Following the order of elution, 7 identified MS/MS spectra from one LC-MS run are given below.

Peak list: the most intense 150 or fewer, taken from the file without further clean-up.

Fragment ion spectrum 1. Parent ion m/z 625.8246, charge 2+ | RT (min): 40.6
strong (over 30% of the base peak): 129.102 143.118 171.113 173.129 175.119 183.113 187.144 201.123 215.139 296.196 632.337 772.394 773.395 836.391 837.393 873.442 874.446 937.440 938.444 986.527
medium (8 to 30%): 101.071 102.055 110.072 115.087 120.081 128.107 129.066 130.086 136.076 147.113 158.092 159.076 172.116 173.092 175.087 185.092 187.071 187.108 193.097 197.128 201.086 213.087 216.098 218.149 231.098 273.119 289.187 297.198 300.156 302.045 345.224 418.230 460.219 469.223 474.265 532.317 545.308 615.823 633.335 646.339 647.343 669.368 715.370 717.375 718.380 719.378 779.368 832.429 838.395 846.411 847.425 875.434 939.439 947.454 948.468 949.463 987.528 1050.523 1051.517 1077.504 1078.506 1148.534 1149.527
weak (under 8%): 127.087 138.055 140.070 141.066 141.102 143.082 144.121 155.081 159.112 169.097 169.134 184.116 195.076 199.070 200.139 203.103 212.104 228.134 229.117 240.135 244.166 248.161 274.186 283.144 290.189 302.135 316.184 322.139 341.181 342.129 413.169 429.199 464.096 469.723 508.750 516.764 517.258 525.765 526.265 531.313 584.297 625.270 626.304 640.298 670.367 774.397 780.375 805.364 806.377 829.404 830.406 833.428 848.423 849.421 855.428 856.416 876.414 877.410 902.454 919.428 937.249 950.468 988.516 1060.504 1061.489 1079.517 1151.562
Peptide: VTITGM[Oxidation]SAEAVR (very strong)
Identified fragments:
ion	m/z
Imm-E	102.055
y1-NH3	158.092
a2	173.129
y1	175.119
b2-H2O	183.113
b2-H2O iso1	184.116
b2	201.123
y2	274.186
b3-H2O	296.196
b3-H2O iso1	297.198
int(EAV)	300.156
int(TIT)	316.184
y3	345.224
y9-H2O²⁺	460.219
y9²⁺	469.223
y9²⁺ iso1	469.723
y4	474.265
y10-H2O²⁺	516.764
y10²⁺	525.765
y10²⁺ iso1	526.265
y5	545.308
y6	632.337
y6 iso1	633.335
y7-CH4SO	715.370
y8-CH4SO	772.394
y8-CH4SO iso1	773.395
y8-CH4SO iso2	774.397
y7	779.368
y7 iso1	780.375
y8	836.391
y8 iso1	837.393
y8 iso2	838.395
y9-CH4SO	873.442
y9-CH4SO iso1	874.446
y9-H2O	919.428
y9	937.440
y9 iso1	938.444
y9 iso2	939.439
y10-CH4SO	986.527
y10-CH4SO iso1	987.528
y10	1050.523
y10 iso1	1051.517
y11	1151.562

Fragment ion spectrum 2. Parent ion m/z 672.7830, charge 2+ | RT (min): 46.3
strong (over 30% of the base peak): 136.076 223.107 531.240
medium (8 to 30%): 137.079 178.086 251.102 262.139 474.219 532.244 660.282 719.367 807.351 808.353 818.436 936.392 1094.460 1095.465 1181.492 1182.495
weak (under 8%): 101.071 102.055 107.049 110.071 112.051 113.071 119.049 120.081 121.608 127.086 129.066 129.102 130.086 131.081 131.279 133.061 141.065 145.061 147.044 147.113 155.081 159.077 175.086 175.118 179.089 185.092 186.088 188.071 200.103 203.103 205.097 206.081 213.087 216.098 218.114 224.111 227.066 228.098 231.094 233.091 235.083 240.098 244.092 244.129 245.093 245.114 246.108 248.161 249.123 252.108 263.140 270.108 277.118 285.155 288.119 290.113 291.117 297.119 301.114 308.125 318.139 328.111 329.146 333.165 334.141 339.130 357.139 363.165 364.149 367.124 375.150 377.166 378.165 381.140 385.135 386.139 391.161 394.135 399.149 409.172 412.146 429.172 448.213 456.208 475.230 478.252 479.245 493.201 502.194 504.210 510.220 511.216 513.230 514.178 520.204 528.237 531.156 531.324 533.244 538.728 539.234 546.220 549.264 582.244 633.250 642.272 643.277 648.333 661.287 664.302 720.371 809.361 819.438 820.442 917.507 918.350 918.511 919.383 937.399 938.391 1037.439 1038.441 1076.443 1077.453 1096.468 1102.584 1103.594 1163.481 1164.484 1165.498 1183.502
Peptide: YSGTEFEGPDDK (very strong)
Identified fragments:
ion	m/z
Imm-E	102.055
Imm-F	120.081
int(GP-CO)	127.086
y1-H2O	129.102
y1-NH3	130.086
int(GT-CO)	131.081
Imm-Y	136.076
Imm-Y iso1	137.079
int(GT-H2O)	141.065
int(SG)	145.061
y1	147.113
int(GP)	155.081
int(GT)	159.077
int(PD-CO)	185.092
int(PD)	213.087
a2	223.107
a2 iso1	224.111
int(SGT-H2O)	228.098
b2-H2O	233.091
y2-H2O	244.129
y2-NH3	245.114
int(SGT)	246.108
int(EF-CO)	249.123
b2	251.102
b2 iso1	252.108
y2	262.139
y2 iso1	263.140
int(GPD)	270.108
int(EF)	277.118
int(GTE)	288.119
b3-H2O	290.113
b3-H2O iso1	291.117
b3	308.125
int(PDD)	328.111
int(FEG)	334.141
int(SGTE)	375.150
y3	377.166
int(TEF)	378.165
int(GPDD)	385.135
int(GPDD) iso1	386.139
b4-H2O	391.161
int(EGPD)	399.149
b4	409.172
y4-H2O	456.208
y4	474.219
y9-H2O²⁺	510.220
y5-H2O	513.230
b5-H2O	520.204
y5	531.240
y5 iso1	532.244
y5 iso2	533.244
y10-H2O²⁺	538.728
y10-H2O²⁺ iso1	539.234
y11-H2O²⁺	582.244
y6-H2O	642.272
y6-H2O iso1	643.277
y6	660.282
y6 iso1	661.287
y7	807.351
y7 iso1	808.353
y7 iso2	809.361
y8	936.392
y8 iso1	937.399
y9	1037.439
y9 iso1	1038.441
y10-H2O	1076.443
y10-H2O iso1	1077.453
y10	1094.460
y10 iso1	1095.465
y10 iso2	1096.468
y11-H2O	1163.481
y11-H2O iso1	1164.484
y11-H2O iso2	1165.498
y11	1181.492
y11 iso1	1182.495
y11 iso2	1183.502

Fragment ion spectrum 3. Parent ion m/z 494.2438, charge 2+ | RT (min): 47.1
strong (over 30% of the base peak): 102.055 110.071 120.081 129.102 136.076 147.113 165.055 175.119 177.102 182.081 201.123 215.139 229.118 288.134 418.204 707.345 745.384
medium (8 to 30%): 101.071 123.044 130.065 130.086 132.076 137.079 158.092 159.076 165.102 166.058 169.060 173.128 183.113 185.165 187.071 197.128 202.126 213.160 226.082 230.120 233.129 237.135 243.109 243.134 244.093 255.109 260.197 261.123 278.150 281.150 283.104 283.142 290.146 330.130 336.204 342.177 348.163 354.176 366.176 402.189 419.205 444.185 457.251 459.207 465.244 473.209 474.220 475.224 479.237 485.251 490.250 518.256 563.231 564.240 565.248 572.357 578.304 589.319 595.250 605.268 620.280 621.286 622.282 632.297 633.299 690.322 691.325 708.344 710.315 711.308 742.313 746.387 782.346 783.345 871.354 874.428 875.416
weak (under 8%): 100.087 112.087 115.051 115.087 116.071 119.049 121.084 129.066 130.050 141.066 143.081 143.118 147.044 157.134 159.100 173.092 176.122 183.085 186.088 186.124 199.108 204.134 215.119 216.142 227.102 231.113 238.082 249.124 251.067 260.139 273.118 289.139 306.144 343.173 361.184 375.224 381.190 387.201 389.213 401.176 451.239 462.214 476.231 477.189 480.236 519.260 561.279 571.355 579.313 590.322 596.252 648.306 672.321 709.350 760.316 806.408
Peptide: NQVHVEVY (strong)
Identified fragments:
ion	m/z
Imm-Q	101.071
Imm-E	102.055
Imm-H	110.071
Imm-Y	136.076
Imm-Y iso1	137.079
y1	182.081
y1 iso1	183.085
b2-NH3	226.082
b4-H2O²⁺	231.113
b2	243.109
y2	281.150
int(VHV)	336.204
b3	342.177
b6²⁺	354.176
int(HVE)	366.176
a4	451.239
b4-NH3	462.214
int(VHVE)	465.244
b4	479.237
b4 iso1	480.236
b5-NH3	561.279
b5	578.304
b6-NH3	690.322
b6-NH3 iso1	691.325
b6	707.345
b6 iso1	708.344
b6 iso2	709.350
y6	745.384
y6 iso1	746.387
b7	806.408

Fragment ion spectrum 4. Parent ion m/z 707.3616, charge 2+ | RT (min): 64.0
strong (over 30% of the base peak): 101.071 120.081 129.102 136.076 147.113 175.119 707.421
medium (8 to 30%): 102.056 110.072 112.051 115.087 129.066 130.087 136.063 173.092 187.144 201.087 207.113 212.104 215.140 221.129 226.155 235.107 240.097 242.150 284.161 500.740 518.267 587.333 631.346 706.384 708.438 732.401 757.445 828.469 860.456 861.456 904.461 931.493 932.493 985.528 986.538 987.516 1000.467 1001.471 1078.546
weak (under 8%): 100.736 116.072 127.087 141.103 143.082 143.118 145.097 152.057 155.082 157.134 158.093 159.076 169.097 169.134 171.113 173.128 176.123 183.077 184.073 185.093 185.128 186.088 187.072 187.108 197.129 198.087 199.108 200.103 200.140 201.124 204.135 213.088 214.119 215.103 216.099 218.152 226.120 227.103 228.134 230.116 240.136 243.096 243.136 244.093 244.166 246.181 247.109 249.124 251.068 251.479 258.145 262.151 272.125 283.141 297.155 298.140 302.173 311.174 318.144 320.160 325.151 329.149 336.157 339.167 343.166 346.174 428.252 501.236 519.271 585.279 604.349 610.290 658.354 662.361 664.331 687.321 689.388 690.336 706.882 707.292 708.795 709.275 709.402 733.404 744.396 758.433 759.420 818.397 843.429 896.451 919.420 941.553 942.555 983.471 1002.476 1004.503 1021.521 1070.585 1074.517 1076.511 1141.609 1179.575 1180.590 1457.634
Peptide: YATFAQTLQQSR (very strong)
Identified fragments:
ion	m/z
Imm-Q	101.071
Imm-F	120.081
Imm-Y	136.076
y1-NH3	158.093
y1	175.119
y1 iso1	176.123
a2	207.113
b2	235.107
y2	262.151
b3-H2O	318.144
int(ATF)	320.160
b3	336.157
y4	518.267
y4 iso1	519.271
y5	631.346
y6	732.401
y6 iso1	733.404
y7-NH3	843.429
y7	860.456
y7 iso1	861.456
b8	896.451
y8	931.493
y8 iso1	932.493
y9	1078.546

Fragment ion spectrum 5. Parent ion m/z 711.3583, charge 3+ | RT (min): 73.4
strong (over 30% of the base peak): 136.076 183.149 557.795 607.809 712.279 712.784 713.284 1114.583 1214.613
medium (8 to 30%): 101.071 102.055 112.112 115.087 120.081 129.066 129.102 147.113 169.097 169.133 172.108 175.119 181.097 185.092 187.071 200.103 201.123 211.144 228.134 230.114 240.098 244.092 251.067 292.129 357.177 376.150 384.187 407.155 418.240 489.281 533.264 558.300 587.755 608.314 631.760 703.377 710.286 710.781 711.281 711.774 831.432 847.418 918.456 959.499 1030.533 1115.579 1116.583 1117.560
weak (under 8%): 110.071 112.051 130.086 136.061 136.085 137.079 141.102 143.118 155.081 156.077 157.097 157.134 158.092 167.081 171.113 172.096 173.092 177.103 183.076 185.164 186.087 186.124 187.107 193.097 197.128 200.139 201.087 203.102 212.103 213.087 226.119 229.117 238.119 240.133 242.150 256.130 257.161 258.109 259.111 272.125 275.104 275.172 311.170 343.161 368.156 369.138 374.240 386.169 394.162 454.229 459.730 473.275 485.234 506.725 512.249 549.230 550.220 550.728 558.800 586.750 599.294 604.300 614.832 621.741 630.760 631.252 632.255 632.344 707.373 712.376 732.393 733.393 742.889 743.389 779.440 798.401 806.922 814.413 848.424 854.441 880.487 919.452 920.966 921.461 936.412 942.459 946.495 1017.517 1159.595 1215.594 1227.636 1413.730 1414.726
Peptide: YQDIQAGEIPVADKDGASVR (very strong)
Identified fragments:
ion	m/z
Imm-Q	101.071
Imm-E	102.055
Imm-Y	136.076
Imm-Y iso1	137.079
y1-NH3	158.092
y3-H2O²⁺	172.108
y1	175.119
int(AGE-H2O)	240.098
int(DGA)	244.092
y2-NH3	257.161
int(AGE)	258.109
b2-NH3	275.104
b2	292.129
int(QDI)	357.177
int(QAGE)	386.169
b3	407.155
y9²⁺	459.730
int(QDIQ)	485.234
y5	489.281
y11²⁺	557.795
y11²⁺ iso1	558.300
y11²⁺ iso2	558.800
y6	604.300
y14²⁺	707.373
y7	732.393
y7 iso1	733.393
y15²⁺	742.889
y15²⁺ iso1	743.389
y16-NH3²⁺	798.401
y16²⁺	806.922
y8	847.418
y8 iso1	848.424
y17-H2O²⁺	854.441
y9	918.456
y9 iso1	919.452
y18²⁺	920.966
y18²⁺ iso1	921.461
y10	1017.517
y11	1114.583
y11 iso1	1115.579
y11 iso2	1116.583
b11	1214.613
y14	1413.730
y14 iso1	1414.726

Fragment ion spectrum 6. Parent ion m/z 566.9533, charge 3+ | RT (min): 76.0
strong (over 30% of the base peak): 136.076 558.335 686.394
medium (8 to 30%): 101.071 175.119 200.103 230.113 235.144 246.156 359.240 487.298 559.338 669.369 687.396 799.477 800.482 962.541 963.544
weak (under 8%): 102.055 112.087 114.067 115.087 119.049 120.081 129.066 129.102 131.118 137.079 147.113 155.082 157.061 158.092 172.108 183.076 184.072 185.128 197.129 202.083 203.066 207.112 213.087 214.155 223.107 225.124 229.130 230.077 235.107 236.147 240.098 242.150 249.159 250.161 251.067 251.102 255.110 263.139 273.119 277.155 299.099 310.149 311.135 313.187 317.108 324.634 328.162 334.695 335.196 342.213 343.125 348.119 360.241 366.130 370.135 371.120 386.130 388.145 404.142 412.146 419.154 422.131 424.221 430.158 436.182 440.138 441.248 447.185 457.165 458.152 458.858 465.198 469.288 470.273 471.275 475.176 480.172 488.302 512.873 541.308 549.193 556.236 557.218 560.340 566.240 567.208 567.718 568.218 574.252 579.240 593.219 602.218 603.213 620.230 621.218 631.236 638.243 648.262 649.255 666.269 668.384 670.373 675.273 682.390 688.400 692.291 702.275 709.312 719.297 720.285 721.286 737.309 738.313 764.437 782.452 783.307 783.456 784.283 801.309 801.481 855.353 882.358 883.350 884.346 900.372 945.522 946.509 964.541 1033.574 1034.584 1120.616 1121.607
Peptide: VYSDNSAYLQAQLAR (very strong)
Identified fragments:
ion	m/z
Imm-Q	101.071
Imm-R-NH3	112.087
Imm-Y	136.076
Imm-Y iso1	137.079
y1-NH3	158.092
int(QA-CO)	172.108
y1	175.119
int(NS-H2O)	184.072
int(LA)	185.128
int(QA)	200.103
int(NS)	202.083
int(SD)	203.066
int(AY-CO)	207.112
int(LQ-CO)	214.155
int(YS-CO)	223.107
y2-NH3	229.130
int(DN)	230.077
int(AY)	235.107
a2	235.144
a2 iso1	236.147
int(LQ)	242.150
y2	246.156
int(YL-CO)	249.159
int(YL-CO) iso1	250.161
int(YS)	251.102
int(NSA-H2O)	255.110
b2	263.139
int(NSA)	273.119
int(YL)	277.155
int(SDN-H2O)	299.099
int(LQA)	313.187
int(SDN)	317.108
int(QAQ)	328.162
y3-NH3	342.213
int(YSD-H2O)	348.119
y3	359.240
y3 iso1	360.241
int(YSD)	366.130
int(DNSA)	388.145
int(SDNS)	404.142
int(NSAY)	436.182
int(LQAQ)	441.248
b4-H2O	447.185
b4	465.198
y4-H2O	469.288
y4-NH3	470.273
y4-NH3 iso1	471.275
int(YSDN)	480.172
y4	487.298
y4 iso1	488.302
y5-NH3	541.308
y5	558.335
y5 iso1	559.338
y5 iso2	560.340
b5	579.240
b6-H2O	648.262
b6	666.269
y6-NH3	669.369
y6-NH3 iso1	670.373
y6	686.394
y6 iso1	687.396
y6 iso2	688.400
a7	709.312
b7-H2O	719.297
b7-NH3	720.285
b7-NH3 iso1	721.286
b7	737.309
b7 iso1	738.313
y7-NH3	782.452
y7-NH3 iso1	783.456
y7	799.477
y7 iso1	800.482
y7 iso2	801.481
b8-H2O	882.358
b8-NH3	883.350
b8-NH3 iso1	884.346
b8	900.372
y8-NH3	945.522
y8	962.541
y8 iso1	963.544
y8 iso2	964.541
y9	1033.574
y9 iso1	1034.584
y10	1120.616

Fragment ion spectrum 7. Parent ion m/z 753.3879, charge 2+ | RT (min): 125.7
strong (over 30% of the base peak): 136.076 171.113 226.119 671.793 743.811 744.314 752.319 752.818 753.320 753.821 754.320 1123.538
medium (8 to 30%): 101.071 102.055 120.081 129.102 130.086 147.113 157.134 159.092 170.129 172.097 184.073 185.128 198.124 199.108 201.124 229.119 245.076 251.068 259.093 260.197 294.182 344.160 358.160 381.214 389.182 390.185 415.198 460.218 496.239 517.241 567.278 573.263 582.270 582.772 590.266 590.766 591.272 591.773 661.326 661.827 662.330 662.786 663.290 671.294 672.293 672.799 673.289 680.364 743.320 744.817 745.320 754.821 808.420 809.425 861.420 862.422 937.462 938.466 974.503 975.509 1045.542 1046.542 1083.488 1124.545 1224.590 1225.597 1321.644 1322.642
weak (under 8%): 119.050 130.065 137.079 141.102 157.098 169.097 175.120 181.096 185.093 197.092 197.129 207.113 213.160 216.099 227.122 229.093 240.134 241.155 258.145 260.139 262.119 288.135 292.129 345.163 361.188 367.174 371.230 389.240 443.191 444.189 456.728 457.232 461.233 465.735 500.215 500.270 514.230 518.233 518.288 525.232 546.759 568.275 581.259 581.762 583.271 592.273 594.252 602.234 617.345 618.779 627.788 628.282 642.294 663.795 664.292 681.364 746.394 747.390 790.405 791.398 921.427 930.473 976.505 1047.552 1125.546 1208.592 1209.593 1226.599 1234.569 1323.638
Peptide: LAPTWEQLADSFK (very strong)
Identified fragments:
ion	m/z
Imm-Q	101.071
Imm-E	102.055
Imm-F	120.081
y1-H2O	129.102
y1-NH3	130.086
y1	147.113
a2	157.134
Imm-W	159.092
b2	185.128
y2	294.182
y3	381.214
int(WEQ)	444.189
y4	496.239
int(PTWE)	514.230
y5	567.278
y11²⁺	661.326
y11²⁺ iso1	661.827
y11²⁺ iso2	662.330
y6	680.364
y6 iso1	681.364
y7-H2O	790.405
y7-NH3	791.398
y7	808.420
y7 iso1	809.425
y8	937.462
y8 iso1	938.466
y9	1123.538
y9 iso1	1124.545
y9 iso2	1125.546
y10	1224.590
y10 iso1	1225.597
y10 iso2	1226.599
y11	1321.644
y11 iso1	1322.642
y11 iso2	1323.638

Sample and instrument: This sample is of Chlorella vulgaris origin. The study compares protein extraction from the green alga Chlorella vulgaris by classical microwave treatment and by a self-developed spark discharge (plasma), and looks at protein modifications to judge which method is gentler. Proteins were recovered from the supernatant and the pellet, processed either directly after treatment or after 2 h incubation on ice. Digested with trypsin. Run on Q Exactive, fragmented with HCD.